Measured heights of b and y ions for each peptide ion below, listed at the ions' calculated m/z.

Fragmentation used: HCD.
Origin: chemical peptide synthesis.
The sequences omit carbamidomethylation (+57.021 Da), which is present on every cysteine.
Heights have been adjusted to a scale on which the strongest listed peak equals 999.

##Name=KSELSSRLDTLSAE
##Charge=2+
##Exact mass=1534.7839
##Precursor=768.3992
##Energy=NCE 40
# peak_mz,height,annotation
148.060,999,y1
216.134,178,b2
219.098,482,y2
306.130,71,y3
345.177,125,b3
394.717,36,b7 2+
458.261,54,b4
508.772,303,b9 2+
545.293,89,b5
559.296,339,b10 2+
615.838,36,b11 2+
632.325,54,b6
659.354,36,b12 2+
788.426,71,b7
901.510,36,b8
904.473,54,y8
991.505,107,y9
1016.537,375,b9
1078.537,321,y10
1117.585,107,b10
1191.622,214,y11
1230.669,36,b11
1320.664,107,y12
1407.696,232,y13

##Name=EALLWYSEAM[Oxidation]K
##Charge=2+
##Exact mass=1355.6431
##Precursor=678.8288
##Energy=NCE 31
# peak_mz,height,annotation
147.113,170,y1
201.087,809,b2
294.148,250,y2
314.171,789,b3
365.185,170,y3
427.255,120,b4
465.705,30,y7 2+
494.228,80,y4
581.260,440,y5
613.334,60,b5
744.323,879,y6
776.398,20,b6
930.403,999,y7
1043.487,320,y8
1156.571,60,y9

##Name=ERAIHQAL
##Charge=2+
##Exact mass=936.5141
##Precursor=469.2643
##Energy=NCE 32
# peak_mz,height,annotation
132.102,90,y1
203.139,50,y2
286.151,30,b2
304.169,230,b5 2+
331.198,30,y3
357.188,40,b3
368.198,999,b6 2+
403.717,330,b7 2+
468.257,30,y4
470.272,240,b4
607.331,909,b5
735.390,50,b6
806.427,10,b7

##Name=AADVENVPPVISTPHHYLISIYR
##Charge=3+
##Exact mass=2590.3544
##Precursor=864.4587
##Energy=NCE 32
# peak_mz,height,annotation
143.081,54,b2
175.119,87,y1
258.108,293,b3
357.177,65,b4
600.262,65,b6
649.854,54,y10 2+
699.331,98,b7
743.894,54,y12 2+
764.466,54,y6
800.436,87,y13 2+
849.970,54,y14 2+
898.496,174,y15 2+
927.530,65,y7
947.023,999,y16 2+
1064.589,87,y8
1298.700,282,y10
1399.748,65,y11
1486.780,87,y12
1599.864,54,y13
1795.985,43,y15
1893.038,43,y16

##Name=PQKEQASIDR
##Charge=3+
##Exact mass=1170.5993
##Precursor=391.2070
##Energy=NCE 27
# peak_mz,height,annotation
175.119,400,y1
202.119,30,y3 2+
226.119,100,b2
242.132,40,b4 2+
245.635,40,y4 2+
290.146,290,y2
306.161,40,b5 2+
341.680,60,b6 2+
385.196,170,b7 2+
403.230,440,y3
473.751,240,y8 2+
483.256,40,b4
490.262,999,y4
499.251,80,b9 2+
537.781,190,y9 2+
561.299,589,y5
611.315,50,b5
689.358,130,y6
818.400,280,y7

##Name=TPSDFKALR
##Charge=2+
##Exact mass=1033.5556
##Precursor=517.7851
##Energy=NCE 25
# peak_mz,height,annotation
175.119,90,y1
199.108,140,b2
286.140,30,b3
288.203,20,y2
317.705,50,y5 2+
359.240,90,y3
401.167,90,b4
418.735,420,y7 2+
467.261,999,y8 2+
487.335,70,y4
548.235,20,b5
634.404,170,y5
676.330,10,b6
749.430,100,y6
836.462,380,y7
860.451,30,b8
933.515,60,y8

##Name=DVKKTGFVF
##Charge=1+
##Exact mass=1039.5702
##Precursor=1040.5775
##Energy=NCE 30
# peak_mz,height,annotation
215.103,80,b2
265.155,60,y2
343.198,170,b3
471.293,559,b4
572.340,679,b5
629.362,250,b6
698.387,669,y6
776.430,599,b7
826.482,380,y7
875.499,999,b8
925.551,160,y8

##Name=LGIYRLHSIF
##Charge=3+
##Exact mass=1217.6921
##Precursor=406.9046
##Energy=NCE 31
# peak_mz,height,annotation
166.086,999,y1
171.113,220,b2
279.170,170,y2
284.197,40,b3
427.256,460,b7 2+
468.259,70,y7 2+
470.772,799,b8 2+
503.261,70,y4
524.801,40,y8 2+
553.311,330,y9 2+
603.361,260,b5
716.445,80,b6
772.446,70,y6
853.504,80,b7
935.510,240,y7
940.536,120,b8

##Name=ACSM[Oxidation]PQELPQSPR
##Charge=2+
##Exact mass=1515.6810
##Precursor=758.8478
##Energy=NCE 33
# peak_mz,height,annotation
175.119,20,y1
232.075,120,b2
272.172,70,y2
319.107,150,b3
359.204,80,y3
466.142,80,b4
487.262,10,y4
526.280,200,y9 2+
584.315,609,y5
599.798,30,y10 2+
697.399,180,y6
723.329,10,y12 2+
820.296,10,b7
826.442,130,y7
933.380,20,b8
954.500,60,y8
1051.553,999,y9
1198.589,20,y10
1285.620,40,y11

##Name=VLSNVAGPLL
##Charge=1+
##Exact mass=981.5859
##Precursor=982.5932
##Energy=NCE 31
# peak_mz,height,annotation
213.160,360,b2
300.192,190,b3
342.239,999,y3
399.260,779,y4
414.235,979,b4
470.297,290,y5
513.303,749,b5
584.340,480,b6
641.362,490,b7